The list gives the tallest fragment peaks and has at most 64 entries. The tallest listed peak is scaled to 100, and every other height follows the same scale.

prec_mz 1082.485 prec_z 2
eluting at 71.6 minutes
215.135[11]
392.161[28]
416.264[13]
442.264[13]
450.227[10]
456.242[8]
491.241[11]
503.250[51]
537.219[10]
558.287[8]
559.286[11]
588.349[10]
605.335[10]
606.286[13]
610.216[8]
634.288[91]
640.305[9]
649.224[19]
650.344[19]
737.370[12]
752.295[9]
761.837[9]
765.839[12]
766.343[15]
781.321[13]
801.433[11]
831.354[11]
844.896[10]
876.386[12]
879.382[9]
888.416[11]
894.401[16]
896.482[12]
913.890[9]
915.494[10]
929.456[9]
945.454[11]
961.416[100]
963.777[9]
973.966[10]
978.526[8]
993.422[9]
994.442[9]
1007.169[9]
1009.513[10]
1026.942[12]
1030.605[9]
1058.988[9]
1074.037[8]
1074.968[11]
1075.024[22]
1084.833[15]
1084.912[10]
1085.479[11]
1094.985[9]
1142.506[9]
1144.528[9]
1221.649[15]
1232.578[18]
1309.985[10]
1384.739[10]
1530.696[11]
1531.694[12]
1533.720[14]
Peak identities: internal PYM (392.161); y3 (416.264); b4 (503.250); b5 (634.288); y12++ (765.839); y12++ iso1 (766.343); internal PYMPYE (781.321); y13++ (831.354); b7-H2O (876.386); b7 (894.401); y15++ (961.416); y8 (994.442)
Candidate: IEPYMPYEFTC(cam)EGMLQR (0.90)
Formula: C96H142N22O29S3; Monoisotopic mass: 2162.9475 Da; Source protein: Alpha-1,6-mannosylglycoprotein 6-beta-N-acetylglucosaminyltransferase A (MGAT5, Q09328); Protein positions: 599-615; Precursor neutral mass: 2162.955 Da

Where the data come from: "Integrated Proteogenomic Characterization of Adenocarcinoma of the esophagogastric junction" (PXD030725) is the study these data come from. Derived from Homo sapiens. Proteins were digested with trypsin. Instrument used: autoflex.